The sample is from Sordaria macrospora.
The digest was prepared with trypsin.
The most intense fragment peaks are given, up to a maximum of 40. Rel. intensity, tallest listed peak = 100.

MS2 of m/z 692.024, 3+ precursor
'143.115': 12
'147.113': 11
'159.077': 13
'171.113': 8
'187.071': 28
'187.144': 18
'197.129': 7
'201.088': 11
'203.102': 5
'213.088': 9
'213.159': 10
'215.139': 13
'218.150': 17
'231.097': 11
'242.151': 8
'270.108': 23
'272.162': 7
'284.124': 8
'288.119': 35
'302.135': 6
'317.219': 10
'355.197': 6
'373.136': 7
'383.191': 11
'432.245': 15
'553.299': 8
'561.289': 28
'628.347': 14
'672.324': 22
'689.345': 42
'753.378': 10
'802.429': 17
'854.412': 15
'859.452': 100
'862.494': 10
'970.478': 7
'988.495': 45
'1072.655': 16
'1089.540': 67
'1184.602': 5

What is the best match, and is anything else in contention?
GETLGLAETLTEGLQEDVAK (confident)

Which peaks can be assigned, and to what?
147.113 y1; 218.150 y2; 317.219 y3; 432.245 y4; 561.289 y5; 689.345 y6; 802.429 y7; 859.452 y8; 988.495 y9; 1089.540 y10; 187.071 b2; 288.119 b3; 672.324 y6-NH3; 970.478 y9-H2O; 270.108 b3-H2O; 383.191 b4-H2O; 553.299 b6-H2O; 753.378 b8-H2O; 159.077 a2; 171.113 int(LG); 187.144 int(TL-CO); 197.129 int(TL-H2O); 201.088 int(AE); 203.102 int(ET-CO); 213.088 int(ET-H2O); 215.139 int(TL); 231.097 int(ET); 242.151 int(LQ); 272.162 int(TLG); 284.124 int(AET-H2O); 302.135 int(AET); 373.136 int(QED)